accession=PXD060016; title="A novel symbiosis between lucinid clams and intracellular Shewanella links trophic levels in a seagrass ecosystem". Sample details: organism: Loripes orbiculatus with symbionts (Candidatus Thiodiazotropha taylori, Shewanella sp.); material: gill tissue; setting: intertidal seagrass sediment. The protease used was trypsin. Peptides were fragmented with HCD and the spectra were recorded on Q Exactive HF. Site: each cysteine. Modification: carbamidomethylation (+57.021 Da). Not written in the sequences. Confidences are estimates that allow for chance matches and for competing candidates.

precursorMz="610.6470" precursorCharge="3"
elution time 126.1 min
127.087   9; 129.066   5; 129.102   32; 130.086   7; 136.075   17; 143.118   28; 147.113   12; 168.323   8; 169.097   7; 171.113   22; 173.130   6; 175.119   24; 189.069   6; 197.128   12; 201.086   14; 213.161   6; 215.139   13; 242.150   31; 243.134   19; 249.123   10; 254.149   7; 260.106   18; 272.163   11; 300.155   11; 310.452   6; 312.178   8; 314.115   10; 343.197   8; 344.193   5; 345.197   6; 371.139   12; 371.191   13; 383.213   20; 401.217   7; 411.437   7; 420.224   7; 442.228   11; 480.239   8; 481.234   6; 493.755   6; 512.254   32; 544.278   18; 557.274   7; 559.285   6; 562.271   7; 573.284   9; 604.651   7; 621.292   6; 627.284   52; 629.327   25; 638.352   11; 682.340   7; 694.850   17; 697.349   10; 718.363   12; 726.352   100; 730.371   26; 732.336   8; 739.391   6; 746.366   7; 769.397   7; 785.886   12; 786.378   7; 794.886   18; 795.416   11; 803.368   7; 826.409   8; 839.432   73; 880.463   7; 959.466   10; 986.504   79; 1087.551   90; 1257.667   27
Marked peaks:
y1 175.12
y2 312.18
y3 383.21
y4 512.25
y5 627.28
y6 726.35
y7 839.43
y7++ 420.22
y8 986.50
y8++ 493.76
y9 1087.55
y9++ 544.28
y11 1257.67
y11++ 629.33
y12++ 694.85
y13++ 730.37
y14++ 794.89
b2 129.07
b3 242.15
b4 371.19
b5 442.23
y14-H2O++ 785.89
y14-NH3++ 786.38
b9-H2O 826.41
a4 343.20
p-H2O+++ 604.65
int. GL-CO 143.12
int. GL 171.11
int. MG 189.07
int. LT-H2O 197.13
int. EA 201.09
int. IV 213.16
int. LT 215.14
int. LE 243.13
int. TF 249.12
int. GLT-H2O 254.15
int. AMG 260.11
int. GLT 272.16
int. GLE 300.16
Suggested sequence: AGLEAMGLTFIVDEAHR
Certainty: firm
Alternative assignments: none found
Share of listed intensity explained: 75%